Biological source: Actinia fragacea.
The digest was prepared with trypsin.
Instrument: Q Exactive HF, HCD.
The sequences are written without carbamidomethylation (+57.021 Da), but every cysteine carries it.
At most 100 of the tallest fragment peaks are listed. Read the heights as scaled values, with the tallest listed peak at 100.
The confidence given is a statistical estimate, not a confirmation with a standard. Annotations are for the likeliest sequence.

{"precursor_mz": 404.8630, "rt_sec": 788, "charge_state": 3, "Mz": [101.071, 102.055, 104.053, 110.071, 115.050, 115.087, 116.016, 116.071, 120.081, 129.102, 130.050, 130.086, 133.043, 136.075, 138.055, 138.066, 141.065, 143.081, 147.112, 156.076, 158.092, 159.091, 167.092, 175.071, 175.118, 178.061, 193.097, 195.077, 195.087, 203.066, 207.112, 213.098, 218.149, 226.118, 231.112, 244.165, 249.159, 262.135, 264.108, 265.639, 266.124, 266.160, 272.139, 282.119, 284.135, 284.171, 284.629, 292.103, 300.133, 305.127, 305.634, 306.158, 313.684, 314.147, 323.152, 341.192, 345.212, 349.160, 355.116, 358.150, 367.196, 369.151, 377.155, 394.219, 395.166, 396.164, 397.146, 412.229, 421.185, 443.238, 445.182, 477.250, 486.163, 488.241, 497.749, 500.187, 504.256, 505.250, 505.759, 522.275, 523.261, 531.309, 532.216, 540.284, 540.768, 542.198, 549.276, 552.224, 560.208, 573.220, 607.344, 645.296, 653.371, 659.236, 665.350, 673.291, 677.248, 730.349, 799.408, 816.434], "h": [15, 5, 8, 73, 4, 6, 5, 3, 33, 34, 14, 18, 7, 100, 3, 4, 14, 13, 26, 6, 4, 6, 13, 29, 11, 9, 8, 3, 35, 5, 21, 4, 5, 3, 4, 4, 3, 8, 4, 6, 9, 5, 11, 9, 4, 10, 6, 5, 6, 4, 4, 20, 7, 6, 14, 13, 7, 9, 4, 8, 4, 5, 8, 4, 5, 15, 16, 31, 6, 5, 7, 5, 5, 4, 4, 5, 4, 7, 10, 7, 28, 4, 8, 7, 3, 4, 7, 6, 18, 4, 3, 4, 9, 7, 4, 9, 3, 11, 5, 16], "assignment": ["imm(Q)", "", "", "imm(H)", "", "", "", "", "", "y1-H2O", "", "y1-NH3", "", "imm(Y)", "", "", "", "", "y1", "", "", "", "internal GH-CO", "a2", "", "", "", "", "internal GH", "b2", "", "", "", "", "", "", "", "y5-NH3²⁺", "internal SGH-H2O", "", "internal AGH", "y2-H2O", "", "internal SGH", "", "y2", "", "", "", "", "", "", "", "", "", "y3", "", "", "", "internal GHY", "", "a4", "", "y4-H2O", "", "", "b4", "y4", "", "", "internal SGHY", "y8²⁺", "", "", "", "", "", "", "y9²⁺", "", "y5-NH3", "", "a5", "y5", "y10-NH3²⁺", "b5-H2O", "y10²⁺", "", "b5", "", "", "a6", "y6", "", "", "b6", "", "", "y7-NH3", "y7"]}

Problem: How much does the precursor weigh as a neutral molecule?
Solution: 1211.567 Da, which is the difference m/z − 1.00728 multiplied by 3.

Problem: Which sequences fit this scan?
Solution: DSGHYIQAGHK [firm, 99%]

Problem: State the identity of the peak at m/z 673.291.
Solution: m/z 673.291 corresponds to b6, i.e. the first 6 residues (DSGHYI), charge 1+.